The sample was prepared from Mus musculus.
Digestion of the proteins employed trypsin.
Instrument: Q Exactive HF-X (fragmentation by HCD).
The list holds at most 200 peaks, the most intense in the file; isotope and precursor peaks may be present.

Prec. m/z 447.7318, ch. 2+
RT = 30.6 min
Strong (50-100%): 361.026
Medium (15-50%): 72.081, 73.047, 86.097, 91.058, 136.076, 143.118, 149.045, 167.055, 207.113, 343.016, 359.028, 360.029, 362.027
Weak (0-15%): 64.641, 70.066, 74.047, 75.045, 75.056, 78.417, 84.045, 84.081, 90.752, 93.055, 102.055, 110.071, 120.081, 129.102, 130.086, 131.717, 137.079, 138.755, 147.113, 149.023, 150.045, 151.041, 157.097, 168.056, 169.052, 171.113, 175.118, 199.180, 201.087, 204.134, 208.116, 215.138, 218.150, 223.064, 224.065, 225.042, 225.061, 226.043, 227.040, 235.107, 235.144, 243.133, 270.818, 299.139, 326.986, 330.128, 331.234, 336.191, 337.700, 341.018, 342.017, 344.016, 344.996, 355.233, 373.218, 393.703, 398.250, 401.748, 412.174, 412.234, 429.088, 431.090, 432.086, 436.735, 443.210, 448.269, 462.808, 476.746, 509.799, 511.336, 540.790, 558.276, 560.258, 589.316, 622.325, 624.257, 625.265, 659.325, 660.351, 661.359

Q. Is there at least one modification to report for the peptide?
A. None.

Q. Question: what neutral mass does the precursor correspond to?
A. 893.449 Da. Working: subtract the proton mass 1.00728 from the m/z, then multiply by 2.

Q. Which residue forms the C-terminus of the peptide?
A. K = lysine.

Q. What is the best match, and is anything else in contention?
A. AYAEELAK [confident, 98%]

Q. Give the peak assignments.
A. 136.076 [immonium Y] | 207.113 [a2] | 86.097 [immonium L/I] | 129.102 [y1-H2O] | 660.351 [y6] | 235.107 [b2] | 147.113 [y1] | 84.081 [immonium K-NH3] | 330.128 [internal AEE] | 218.150 [y2] | 331.234 [y3] | 208.116 [a2 13C] | 84.045 [immonium E-H2O] | 130.086 [y1-NH3] | 137.079 [immonium Y 13C] | 443.210 [internal AEEL] | 661.359 [y6 13C] | 589.316 [y5] | 102.055 [immonium E]